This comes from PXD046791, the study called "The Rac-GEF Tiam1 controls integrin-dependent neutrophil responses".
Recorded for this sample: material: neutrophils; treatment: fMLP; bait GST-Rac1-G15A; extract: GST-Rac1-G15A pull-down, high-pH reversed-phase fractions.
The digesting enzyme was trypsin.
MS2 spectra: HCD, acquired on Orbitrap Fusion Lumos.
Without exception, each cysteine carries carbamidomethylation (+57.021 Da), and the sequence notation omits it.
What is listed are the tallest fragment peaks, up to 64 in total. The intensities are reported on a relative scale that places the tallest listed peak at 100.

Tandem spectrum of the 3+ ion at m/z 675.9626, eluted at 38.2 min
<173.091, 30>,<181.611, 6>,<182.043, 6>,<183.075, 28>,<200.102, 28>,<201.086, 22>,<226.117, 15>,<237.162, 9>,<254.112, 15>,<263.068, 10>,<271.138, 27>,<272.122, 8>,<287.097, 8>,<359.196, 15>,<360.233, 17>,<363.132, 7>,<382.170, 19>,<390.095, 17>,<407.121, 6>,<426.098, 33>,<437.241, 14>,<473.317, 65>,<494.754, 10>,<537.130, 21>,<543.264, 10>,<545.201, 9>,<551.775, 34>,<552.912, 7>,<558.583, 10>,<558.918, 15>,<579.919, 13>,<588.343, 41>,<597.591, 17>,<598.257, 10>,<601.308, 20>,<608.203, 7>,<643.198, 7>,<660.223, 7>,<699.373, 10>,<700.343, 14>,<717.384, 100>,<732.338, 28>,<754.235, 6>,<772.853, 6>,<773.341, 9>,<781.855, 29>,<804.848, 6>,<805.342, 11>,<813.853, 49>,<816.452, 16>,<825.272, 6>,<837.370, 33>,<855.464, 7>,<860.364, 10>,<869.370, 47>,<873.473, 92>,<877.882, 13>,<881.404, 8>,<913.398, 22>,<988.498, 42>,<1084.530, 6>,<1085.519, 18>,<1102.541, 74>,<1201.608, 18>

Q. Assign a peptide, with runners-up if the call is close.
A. EAAQM(diox)DM(ox)VNDGVEDLRGK, probability 90%

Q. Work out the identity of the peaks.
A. 173.091 is a2, 183.075 is b2-H2O, 200.102 is int AQ, 201.086 is b2, 237.162 is y4++, 254.112 is b3-H2O, 263.068 is int DM(ox), 271.138 is int AAQ, 272.122 is b3, 287.097 is int NDG, 359.196 is y6++, 360.233 is y3, 363.132 is int AQM(diox), 382.170 is b4-H2O, 407.121 is int QM(diox)D, 426.098 is int M(diox)DM(ox), 437.241 is y8++, 473.317 is y4, 494.754 is y9++, 543.264 is y10-NH3++, 545.201 is b5-H2O, 551.775 is y10++, 588.343 is y5, 601.308 is y11++, 660.223 is b6-H2O, 699.373 is y6-H2O, 700.343 is y13-CH4SO++, 717.384 is y6, 732.338 is y13++, 781.855 is y14-CH4SO++, 804.848 is y14-H2O++, 805.342 is y14-NH3++, 813.853 is y14++, 816.452 is y7, 825.272 is b7, 855.464 is y8-H2O, 869.370 is y15-NH3++, 873.473 is y8, 877.882 is y15++, 881.404 is y16-CH4SO++, 913.398 is y16++, 988.498 is y9, 1084.530 is y10-H2O, 1085.519 is y10-NH3, 1102.541 is y10, 1201.608 is y11

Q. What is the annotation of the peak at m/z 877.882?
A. The peak at m/z 877.882 belongs to y15++, i.e. the last 15 residues (QMDMVNDGVEDLRGK), charge 2+.